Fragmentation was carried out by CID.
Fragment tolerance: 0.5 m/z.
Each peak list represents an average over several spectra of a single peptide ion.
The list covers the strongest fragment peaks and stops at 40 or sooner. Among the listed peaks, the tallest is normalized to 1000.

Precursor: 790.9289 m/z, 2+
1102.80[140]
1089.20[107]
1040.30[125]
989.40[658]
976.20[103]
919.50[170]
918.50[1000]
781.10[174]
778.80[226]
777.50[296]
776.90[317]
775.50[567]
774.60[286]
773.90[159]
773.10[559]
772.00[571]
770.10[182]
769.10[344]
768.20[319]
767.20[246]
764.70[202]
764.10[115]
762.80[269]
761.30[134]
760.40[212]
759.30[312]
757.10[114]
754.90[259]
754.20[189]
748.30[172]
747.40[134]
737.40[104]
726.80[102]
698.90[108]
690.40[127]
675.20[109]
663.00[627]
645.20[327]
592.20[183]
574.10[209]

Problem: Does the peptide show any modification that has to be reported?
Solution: No, nothing to report.

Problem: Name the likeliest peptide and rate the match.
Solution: SLMFLAPSELGFLR
Posterior probability: 0.99

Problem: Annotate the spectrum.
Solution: [(574.10, "b5-H2O"), (592.20, "b5"), (645.20, "b6-H2O"), (747.40, "y13²⁺"), (918.50, "y8"), (919.50, "y8 isotope"), (976.20, "b9"), (989.40, "y9")]

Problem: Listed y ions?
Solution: y8, y9 and y13.

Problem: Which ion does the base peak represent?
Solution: Ion: y8. m/z: 918.50. Corresponds to the last 8 residues (PSELGFLR), charge 1+.

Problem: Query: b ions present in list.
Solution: b5 and b9.